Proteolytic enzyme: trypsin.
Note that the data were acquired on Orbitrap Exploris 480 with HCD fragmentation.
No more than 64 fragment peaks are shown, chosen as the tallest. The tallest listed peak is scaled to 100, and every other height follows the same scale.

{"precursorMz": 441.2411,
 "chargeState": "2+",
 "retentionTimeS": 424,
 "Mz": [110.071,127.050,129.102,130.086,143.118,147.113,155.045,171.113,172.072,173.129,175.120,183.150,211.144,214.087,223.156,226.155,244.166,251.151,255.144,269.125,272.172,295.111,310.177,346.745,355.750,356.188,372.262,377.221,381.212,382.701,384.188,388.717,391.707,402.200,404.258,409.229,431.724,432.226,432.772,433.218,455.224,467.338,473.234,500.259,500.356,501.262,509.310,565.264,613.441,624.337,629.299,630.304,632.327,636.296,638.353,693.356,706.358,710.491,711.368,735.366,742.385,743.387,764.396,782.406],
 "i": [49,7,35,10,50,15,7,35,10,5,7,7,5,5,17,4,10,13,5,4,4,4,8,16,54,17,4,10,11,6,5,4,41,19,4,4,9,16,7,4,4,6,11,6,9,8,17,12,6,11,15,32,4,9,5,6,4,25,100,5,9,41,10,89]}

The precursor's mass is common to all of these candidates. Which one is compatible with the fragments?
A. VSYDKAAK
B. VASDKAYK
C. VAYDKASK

Selected: B, VASDKAYK. b and y ions matched to peaks: 4 for A, 11 for B and 7 for C.

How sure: 0.99
Marked peaks: 129.10 = y1-H2O+, 130.09 = y1-NH3+, 143.12 = a2+, 147.11 = y1+, 171.11 = b2+, 310.18 = y2+, 356.19 = y6++, 381.21 = y3+, 382.70 = y7-H2O++, 391.71 = y7++, 402.20 = int. ASDK, 509.31 = y4+, 624.34 = y5+, 693.36 = y6-H2O+, 711.37 = y6+, 735.37 = b7+, 764.40 = y7-H2O+, 782.41 = y7+